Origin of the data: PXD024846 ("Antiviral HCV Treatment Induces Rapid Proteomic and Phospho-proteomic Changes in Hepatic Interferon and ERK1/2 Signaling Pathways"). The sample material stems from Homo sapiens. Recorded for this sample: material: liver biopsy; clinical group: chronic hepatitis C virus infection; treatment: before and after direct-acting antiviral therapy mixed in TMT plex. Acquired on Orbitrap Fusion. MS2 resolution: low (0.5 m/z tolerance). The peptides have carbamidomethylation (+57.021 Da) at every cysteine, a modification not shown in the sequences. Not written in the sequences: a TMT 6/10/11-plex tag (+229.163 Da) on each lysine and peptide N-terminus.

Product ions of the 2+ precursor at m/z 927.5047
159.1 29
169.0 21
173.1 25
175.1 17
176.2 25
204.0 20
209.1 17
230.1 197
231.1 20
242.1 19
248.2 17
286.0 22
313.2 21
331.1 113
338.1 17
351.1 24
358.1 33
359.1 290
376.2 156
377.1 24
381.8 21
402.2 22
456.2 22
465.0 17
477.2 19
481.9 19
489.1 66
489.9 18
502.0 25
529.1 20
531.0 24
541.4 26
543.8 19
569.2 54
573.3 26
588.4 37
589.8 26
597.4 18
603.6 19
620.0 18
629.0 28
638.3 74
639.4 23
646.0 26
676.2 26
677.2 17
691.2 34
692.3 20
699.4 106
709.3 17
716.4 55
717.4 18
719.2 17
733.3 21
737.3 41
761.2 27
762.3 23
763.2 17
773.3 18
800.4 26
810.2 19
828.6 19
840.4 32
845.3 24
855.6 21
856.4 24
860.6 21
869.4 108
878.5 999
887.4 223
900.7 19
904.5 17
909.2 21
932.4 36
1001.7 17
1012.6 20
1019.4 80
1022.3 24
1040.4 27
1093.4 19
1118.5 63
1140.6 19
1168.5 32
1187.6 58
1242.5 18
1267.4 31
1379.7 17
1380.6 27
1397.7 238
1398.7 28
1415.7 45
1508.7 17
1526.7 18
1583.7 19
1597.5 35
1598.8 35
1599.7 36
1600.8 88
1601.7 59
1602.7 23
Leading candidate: EPIS[+79.9663]VSSEQVLK (very high)
Mods: phosphorylation on S4; Mass error: -0.2 ppm; Share of listed intensity explained: 53%; Source protein: Carbonic anhydrase 2 (CA2, P00918); Protein positions: 213-224; Neutral mass: 1852.995 Da; Stretches of unproven order: none
Explained peaks:
878.5,parent-H3PO4²⁺
359.1,b1
1397.7,y11-H3PO4
376.2,y1
331.1,a1
699.4,y4-NH3 or y11-H3PO4²⁺
1019.4,y7
638.3,b4-H3PO4
489.1,y2
1118.5,y8
1187.6,y9-H3PO4
716.4,y4
569.2,b3
737.3,b5-H3PO4
588.4,y3
932.4,y6
1168.5,b9-H3PO4
1040.4,b8-H3PO4
845.3,y5
377.1,y1 isotope
639.4,b4-H3PO4 isotope
456.2,b2
717.4,y4 isotope